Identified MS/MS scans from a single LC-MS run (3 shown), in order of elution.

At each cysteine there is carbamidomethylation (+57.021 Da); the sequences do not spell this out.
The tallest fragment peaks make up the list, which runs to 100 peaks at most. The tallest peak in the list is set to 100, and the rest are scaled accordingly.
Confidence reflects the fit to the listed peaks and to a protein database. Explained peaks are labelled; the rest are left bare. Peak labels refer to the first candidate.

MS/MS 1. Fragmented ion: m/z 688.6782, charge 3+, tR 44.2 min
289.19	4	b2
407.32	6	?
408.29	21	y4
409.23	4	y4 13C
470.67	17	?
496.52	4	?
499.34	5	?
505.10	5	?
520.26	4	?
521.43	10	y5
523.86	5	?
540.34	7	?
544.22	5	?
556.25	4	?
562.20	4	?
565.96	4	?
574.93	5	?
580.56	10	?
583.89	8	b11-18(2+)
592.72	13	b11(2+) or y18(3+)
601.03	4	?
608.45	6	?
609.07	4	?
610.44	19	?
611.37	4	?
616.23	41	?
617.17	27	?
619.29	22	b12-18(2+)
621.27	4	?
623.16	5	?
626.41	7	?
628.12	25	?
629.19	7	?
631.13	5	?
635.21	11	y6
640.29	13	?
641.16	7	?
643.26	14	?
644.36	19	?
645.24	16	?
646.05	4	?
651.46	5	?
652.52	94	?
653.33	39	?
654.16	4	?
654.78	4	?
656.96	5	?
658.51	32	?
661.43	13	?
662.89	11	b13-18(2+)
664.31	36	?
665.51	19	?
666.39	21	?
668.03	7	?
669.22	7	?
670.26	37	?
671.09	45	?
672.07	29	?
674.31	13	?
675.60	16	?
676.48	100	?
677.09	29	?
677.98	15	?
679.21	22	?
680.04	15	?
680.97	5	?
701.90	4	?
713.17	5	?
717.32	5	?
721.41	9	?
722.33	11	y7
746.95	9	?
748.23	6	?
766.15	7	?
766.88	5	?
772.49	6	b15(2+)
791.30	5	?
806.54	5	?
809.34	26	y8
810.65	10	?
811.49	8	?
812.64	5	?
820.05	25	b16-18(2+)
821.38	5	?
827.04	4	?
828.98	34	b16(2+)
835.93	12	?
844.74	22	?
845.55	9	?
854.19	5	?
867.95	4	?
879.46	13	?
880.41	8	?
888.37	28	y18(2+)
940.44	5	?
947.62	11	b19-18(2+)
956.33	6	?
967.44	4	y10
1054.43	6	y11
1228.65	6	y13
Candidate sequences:
  CQSPILHSSSSASSNIPSAK[+6.0201] (99%)
Mods: a heavy SILAC label on K20
Intensity explained: 19%

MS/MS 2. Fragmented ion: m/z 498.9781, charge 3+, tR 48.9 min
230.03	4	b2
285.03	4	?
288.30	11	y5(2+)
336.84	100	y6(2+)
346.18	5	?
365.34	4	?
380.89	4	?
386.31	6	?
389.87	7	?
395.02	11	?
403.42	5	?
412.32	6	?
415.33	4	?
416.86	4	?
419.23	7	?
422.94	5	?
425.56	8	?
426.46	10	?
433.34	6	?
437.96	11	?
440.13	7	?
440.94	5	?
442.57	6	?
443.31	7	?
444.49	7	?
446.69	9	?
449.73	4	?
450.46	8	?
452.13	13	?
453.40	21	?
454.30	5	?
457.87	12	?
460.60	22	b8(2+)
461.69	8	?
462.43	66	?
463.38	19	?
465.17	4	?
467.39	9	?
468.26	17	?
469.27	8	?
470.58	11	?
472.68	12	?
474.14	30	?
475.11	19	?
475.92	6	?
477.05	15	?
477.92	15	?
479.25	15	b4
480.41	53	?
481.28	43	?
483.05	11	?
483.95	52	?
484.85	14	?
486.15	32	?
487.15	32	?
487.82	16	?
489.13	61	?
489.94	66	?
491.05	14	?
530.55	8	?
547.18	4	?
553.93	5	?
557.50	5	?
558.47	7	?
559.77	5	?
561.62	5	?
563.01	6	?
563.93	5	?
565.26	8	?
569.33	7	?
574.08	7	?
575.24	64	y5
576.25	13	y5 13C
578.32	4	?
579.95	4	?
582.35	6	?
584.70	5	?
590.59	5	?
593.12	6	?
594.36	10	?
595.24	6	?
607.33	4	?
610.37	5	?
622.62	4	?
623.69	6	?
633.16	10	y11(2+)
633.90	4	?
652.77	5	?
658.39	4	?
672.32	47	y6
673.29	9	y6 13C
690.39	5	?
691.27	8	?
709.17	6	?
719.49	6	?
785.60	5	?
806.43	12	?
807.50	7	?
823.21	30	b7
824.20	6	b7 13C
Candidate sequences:
  NDK[+6.0201]DK[+6.0201]PLPPLLAR[+6.0201] (99%)
Mods: a heavy SILAC label on K3, a heavy SILAC label on K5 and a heavy SILAC label on R13
Intensity explained: 24%

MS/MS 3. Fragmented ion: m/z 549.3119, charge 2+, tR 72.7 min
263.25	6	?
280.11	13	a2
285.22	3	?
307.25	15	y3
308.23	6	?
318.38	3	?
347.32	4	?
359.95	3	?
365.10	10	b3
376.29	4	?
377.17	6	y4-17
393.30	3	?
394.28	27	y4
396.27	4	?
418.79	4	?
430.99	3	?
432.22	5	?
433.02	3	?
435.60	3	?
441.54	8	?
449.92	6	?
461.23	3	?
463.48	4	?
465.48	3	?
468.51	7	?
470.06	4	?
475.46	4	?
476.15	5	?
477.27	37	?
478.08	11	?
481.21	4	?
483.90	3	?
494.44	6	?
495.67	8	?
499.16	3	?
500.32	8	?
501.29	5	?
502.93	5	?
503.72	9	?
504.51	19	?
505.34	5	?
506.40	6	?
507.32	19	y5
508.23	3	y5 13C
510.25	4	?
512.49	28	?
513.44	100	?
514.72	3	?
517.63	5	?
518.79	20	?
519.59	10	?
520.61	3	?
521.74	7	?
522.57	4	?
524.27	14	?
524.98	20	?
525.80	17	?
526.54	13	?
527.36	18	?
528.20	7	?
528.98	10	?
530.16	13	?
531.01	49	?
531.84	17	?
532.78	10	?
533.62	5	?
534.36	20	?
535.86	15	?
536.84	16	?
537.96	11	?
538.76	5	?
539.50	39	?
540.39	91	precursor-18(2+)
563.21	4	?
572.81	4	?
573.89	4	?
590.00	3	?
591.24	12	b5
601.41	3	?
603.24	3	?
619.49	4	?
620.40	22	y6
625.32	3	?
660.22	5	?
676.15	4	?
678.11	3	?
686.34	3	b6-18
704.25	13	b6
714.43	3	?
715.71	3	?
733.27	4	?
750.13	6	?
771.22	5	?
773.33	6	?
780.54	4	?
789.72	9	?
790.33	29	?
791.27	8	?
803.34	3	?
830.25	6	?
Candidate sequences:
  CFGLLLSPGK[+6.0201] (99%)
Mods: a heavy SILAC label on K10
Intensity explained: 22%

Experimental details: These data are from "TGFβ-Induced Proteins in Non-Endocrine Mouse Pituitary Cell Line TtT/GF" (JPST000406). Material from Mus musculus was analysed. Sample details: strain: TtT/GF; material: cultured cells; silac mix: vehicle (light) and SB431542 TGFβ receptor I inhibitor (heavy); fraction: fraction 19. The digesting enzyme was trypsin. Spectrometer: LTQ Orbitrap. Low-resolution MS/MS; allow 0.5 m/z on fragment masses.